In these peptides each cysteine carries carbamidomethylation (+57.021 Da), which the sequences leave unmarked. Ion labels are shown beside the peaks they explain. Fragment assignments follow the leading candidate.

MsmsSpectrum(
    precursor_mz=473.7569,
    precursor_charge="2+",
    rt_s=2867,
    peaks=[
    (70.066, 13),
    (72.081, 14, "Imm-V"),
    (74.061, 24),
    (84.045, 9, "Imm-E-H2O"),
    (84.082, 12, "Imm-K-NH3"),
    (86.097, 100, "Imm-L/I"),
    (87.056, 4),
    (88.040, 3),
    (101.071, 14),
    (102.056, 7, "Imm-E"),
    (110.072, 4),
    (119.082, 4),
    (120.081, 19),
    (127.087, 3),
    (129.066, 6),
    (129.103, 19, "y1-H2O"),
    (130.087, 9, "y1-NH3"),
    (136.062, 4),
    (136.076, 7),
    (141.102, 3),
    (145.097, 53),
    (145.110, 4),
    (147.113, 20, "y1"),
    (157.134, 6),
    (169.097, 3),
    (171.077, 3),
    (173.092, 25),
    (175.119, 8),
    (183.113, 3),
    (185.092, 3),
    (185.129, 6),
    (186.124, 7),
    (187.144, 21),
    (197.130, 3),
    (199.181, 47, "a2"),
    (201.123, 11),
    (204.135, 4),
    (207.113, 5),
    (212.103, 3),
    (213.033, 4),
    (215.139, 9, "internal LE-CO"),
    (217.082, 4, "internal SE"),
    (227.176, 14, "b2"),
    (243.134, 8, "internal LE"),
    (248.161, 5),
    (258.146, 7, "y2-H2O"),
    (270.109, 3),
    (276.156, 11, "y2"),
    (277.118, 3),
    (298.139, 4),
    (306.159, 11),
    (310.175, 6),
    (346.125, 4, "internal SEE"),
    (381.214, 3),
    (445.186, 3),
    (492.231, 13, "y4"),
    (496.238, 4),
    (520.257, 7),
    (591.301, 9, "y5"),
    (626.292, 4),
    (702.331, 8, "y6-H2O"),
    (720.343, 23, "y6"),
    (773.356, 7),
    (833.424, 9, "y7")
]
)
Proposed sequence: LLEVSEEK
Assignment confidence: strong
Competing matches: -
Monoisotopic mass: 945.5019 Da
Mass error: -2.8 ppm
Matched intensity: 51%
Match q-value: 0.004
Species: Caenorhabditis elegans
Order taken from the database: S5-E6

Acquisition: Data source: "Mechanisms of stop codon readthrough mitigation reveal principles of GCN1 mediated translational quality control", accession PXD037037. The study's record names Caenorhabditis elegans and Homo sapiens. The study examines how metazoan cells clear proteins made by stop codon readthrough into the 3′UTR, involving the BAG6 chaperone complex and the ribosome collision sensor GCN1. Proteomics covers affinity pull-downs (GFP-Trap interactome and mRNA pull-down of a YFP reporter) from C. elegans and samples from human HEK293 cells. Protease for the digest: trypsin. MS/MS on Q Exactive HF, fragmentation by HCD.